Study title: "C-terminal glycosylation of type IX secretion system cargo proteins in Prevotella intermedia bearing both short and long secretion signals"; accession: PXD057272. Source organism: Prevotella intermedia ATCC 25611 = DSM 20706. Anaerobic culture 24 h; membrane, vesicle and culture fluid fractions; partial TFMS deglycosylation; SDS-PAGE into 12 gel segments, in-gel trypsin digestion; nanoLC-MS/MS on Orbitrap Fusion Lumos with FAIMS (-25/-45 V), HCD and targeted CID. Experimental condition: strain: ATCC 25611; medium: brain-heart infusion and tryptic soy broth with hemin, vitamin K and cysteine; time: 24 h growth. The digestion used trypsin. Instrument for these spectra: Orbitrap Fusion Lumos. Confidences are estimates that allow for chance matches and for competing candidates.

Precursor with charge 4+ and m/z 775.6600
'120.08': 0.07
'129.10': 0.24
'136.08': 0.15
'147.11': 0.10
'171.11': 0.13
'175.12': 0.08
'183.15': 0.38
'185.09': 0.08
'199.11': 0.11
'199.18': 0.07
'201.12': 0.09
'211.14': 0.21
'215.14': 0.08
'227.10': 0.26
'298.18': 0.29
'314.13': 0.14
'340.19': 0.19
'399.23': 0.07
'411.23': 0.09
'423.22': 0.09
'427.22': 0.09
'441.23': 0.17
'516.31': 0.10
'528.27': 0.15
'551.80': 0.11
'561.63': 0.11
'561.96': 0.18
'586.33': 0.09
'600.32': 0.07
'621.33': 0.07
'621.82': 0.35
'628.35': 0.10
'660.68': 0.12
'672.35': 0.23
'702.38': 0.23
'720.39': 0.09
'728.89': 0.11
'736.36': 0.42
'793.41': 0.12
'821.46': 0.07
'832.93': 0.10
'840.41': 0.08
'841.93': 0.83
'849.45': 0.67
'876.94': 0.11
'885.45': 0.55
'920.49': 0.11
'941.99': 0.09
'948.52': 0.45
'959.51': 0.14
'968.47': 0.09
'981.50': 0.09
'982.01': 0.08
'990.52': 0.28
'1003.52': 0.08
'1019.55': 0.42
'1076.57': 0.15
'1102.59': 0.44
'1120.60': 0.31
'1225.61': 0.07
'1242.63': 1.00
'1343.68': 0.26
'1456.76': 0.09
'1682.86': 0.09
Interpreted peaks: {"y1": 147.11, "y4": 516.31, "y6": 702.38, "y8": 959.51, "y11": 1242.63, "y11²⁺": 621.82, "y12": 1343.68, "y12²⁺": 672.35, "y13": 1456.76, "y13²⁺": 728.89, "y14²⁺": 793.41, "y15": 1682.86, "y15²⁺": 841.93, "y15³⁺": 561.63, "y16²⁺": 885.45, "y17²⁺": 941.99, "y18²⁺": 990.52, "y18³⁺": 660.68, "y20²⁺": 1076.57, "b2": 171.11, "b6": 621.33, "b7": 736.36, "b8": 849.45, "b9": 948.52, "b10": 1019.55, "b11": 1120.60, "y1-H2O": 129.10, "y11-NH3": 1225.61, "y15-H2O²⁺": 832.93, "y16-NH3²⁺": 876.94, "y18-NH3²⁺": 982.01, "b11-H2O": 1102.59, "b11-H2O²⁺": 551.80, "b12-H2O²⁺": 600.32, "a8": 821.46, "PI-CO internal": 183.15, "SP internal": 185.09, "TP internal": 199.11, "IS internal": 201.12, "PI internal": 211.14, "LT internal": 215.14, "PE internal": 227.10, "PIS internal": 298.18, "SPE internal": 314.13, "PEL internal": 340.19, "DIVA internal": 399.23, "ISPE internal": 427.22, "PELT internal": 441.23, "y15³⁺ 13C": 561.96}
Top hit: VAEALHDIVATPISPELTPADEKGEIQQK, 99%
Modified residues: none
Formula: C136H223N35O47
Monoisotopic mass: 3098.6136 Da
Intensity explained: 89%
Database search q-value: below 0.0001
Neutral mass: 3098.611 Da
Order taken from the database: V1-A2, E3-H6, P19-D21, E22-K23, G24-E25, I26-Q28